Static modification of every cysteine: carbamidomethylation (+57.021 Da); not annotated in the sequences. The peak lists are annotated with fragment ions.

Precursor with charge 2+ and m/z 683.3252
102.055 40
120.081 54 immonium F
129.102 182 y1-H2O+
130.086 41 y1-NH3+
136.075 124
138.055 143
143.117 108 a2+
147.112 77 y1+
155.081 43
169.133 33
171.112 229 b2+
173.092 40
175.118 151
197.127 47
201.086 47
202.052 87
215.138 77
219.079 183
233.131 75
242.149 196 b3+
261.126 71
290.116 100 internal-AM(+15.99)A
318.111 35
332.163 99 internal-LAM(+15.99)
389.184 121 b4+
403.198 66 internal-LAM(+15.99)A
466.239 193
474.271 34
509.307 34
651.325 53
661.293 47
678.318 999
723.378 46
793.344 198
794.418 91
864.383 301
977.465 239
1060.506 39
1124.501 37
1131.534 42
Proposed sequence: GLAM(+15.99)ACHDSFLK (low, 50%)
Precursor neutral mass: 1364.636 Da

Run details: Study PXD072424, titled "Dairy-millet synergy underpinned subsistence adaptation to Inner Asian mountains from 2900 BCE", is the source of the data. The material is from Homo sapiens. The sample: material: dental calculus; extract: EDTA demineralization, FASP tryptic digest. The digesting enzyme was trypsin. Data acquired on Q Exactive HF.